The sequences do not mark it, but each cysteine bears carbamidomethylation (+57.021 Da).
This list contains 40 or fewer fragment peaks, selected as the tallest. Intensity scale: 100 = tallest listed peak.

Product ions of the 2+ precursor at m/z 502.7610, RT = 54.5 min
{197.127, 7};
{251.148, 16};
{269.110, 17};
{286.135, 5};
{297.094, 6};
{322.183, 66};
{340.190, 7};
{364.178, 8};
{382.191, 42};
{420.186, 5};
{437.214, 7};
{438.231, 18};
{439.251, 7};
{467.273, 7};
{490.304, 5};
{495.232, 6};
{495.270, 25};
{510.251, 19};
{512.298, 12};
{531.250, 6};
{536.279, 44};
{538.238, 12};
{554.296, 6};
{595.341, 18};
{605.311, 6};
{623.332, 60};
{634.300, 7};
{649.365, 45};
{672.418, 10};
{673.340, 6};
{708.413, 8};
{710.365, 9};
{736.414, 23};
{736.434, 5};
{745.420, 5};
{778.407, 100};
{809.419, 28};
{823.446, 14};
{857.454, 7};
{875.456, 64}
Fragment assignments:
- 269.110: y2
- 510.251: y4
- 251.148: b2
- 382.191: b3
- 495.270: b4
- 623.332: b5
- 736.414: b6
- 823.446: b7
- 437.214: y7-18^2
- 364.178: b3-18
- 605.311: b5-18
- 708.413: a6
Leading candidate: LHMLQISY
Est. probability: 0.98
Modifications: none
Chemical formula: C46H73N11O12S
Precursor error: -8.6 ppm
Backbone bonds with an ion: 6 of 7
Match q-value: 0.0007
Source protein: Endothelial protein C receptor (PROCR, Q9UNN8)
Precursor neutral mass: 1003.507 Da
Cleavage: one end was not made by the enzyme

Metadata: Sample species: Homo sapiens. Sample conditions: material: esophagogastric junction tissue. The protease used was trypsin. Spectra were acquired on autoflex.